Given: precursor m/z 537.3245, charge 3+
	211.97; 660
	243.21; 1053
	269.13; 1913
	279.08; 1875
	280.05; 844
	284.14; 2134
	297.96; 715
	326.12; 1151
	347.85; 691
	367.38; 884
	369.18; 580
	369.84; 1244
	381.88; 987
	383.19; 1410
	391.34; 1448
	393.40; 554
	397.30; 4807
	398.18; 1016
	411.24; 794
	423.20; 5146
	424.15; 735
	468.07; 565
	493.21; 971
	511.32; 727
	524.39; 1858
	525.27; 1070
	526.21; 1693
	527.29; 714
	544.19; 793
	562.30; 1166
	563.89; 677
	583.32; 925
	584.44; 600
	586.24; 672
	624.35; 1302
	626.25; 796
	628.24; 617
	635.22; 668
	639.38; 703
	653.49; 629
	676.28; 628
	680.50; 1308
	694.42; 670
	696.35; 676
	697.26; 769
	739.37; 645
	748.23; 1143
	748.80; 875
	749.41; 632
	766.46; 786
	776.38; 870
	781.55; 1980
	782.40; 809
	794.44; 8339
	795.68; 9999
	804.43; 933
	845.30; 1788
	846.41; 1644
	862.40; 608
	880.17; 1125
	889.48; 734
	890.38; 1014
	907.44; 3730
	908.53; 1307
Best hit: LPLSLIGAPLEM(ox)VLK, probability 90%
Elemental formula: C75H132N16O20S | Calculated mass: 1608.9525 Da
Interpreted peaks:
	211.97; 660 "?"
	243.21; 1053 "?"
	269.13; 1913 "?"
	279.08; 1875 "?"
	280.05; 844 "?"
	284.14; 2134 "?"
	297.96; 715 "?"
	326.12; 1151 "?"
	347.85; 691 "?"
	367.38; 884 "?"
	369.18; 580 "?"
	369.84; 1244 "?"
	381.88; 987 "?"
	383.19; 1410 "b8^2 or a4"
	391.34; 1448 "?"
	393.40; 554 "?"
	397.30; 4807 "?"
	398.18; 1016 "?"
	411.24; 794 "b4"
	423.20; 5146 "y7^2"
	424.15; 735 "?"
	468.07; 565 "?"
	493.21; 971 "?"
	511.32; 727 "?"
	524.39; 1858 "b5"
	525.27; 1070 "?"
	526.21; 1693 "?"
	527.29; 714 "?"
	544.19; 793 "?"
	562.30; 1166 "?"
	563.89; 677 "?"
	583.32; 925 "?"
	584.44; 600 "?"
	586.24; 672 "?"
	624.35; 1302 "?"
	626.25; 796 "b12^2"
	628.24; 617 "?"
	635.22; 668 "y5"
	639.38; 703 "?"
	653.49; 629 "?"
	676.28; 628 "?"
	680.50; 1308 "?"
	694.42; 670 "b7"
	696.35; 676 "?"
	697.26; 769 "?"
	739.37; 645 "?"
	748.23; 1143 "y6"
	748.80; 875 "y14^2"
	749.41; 632 "?"
	766.46; 786 "?"
	776.38; 870 "?"
	781.55; 1980 "?"
	782.40; 809 "?"
	794.44; 8339 "?"
	795.68; 9999 "?"
	804.43; 933 "?"
	845.30; 1788 "y7"
	846.41; 1644 "?"
	862.40; 608 "b9"
	880.17; 1125 "?"
	889.48; 734 "?"
	890.38; 1014 "?"
	907.44; 3730 "?"
	908.53; 1307 "?"

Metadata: The biological material was derived from Arabidopsis thaliana. Experimental condition: genotype: DCS6 overexpression (YFP tag); treatment: immunoprecipitation bait DCS6 (YFP tag). Proteolysis was carried out with trypsin. Spectra were recorded on Orbitrap Fusion using HCD fragmentation. Fragments were measured at unit resolution, so match them within 0.5 m/z.